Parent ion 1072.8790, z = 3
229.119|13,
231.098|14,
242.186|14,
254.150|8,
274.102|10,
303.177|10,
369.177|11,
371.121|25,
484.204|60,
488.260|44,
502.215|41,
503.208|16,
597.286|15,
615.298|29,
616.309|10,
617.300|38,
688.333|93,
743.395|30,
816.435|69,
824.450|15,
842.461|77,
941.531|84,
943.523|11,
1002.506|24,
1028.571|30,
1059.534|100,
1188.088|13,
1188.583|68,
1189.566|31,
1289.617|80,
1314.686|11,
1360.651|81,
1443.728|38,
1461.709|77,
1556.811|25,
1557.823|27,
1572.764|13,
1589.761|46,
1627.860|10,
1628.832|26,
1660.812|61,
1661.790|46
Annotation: 229.119 is b2; 231.098 is int TE; 242.186 is int LK; 274.102 is int DGT; 303.177 is y2; 484.204 is b5-H2O; 488.260 is y4; 502.215 is b5; 597.286 is b6-H2O; 615.298 is b6; 617.300 is y5; 688.333 is y6; 743.395 is b7; 816.435 is y7; 824.450 is b8-H2O; 842.461 is b8; 941.531 is b9; 1002.506 is y8; 1028.571 is b10; 1059.534 is y9; 1188.088 is y22++; 1188.583 is y10; 1289.617 is y11; 1314.686 is b13; 1360.651 is y12; 1443.728 is b14; 1461.709 is y13; 1556.811 is b15; 1557.823 is b15 iso1; 1572.764 is y14-NH3; 1589.761 is y14; 1627.860 is b16; 1660.812 is y15
Hits:
1) IDDGTLKVVSGQTEIAQTATEGWKAENAQR (prob. 99%)
Modified residues: none
Monoisotopic mass: 3215.6058 Da
Share of listed intensity explained: 88%
Bond coverage: 22 of 29
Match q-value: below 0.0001
Order taken from the database: I1-D2, D3-T5, G11-T13, N27-A28, Q29-R30

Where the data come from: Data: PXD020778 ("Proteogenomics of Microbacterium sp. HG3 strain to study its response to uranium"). Taxonomy: Microbacterium sp. Recorded for this sample: strain: HG3. Digestion protease: trypsin. Recorded on Q Exactive HF.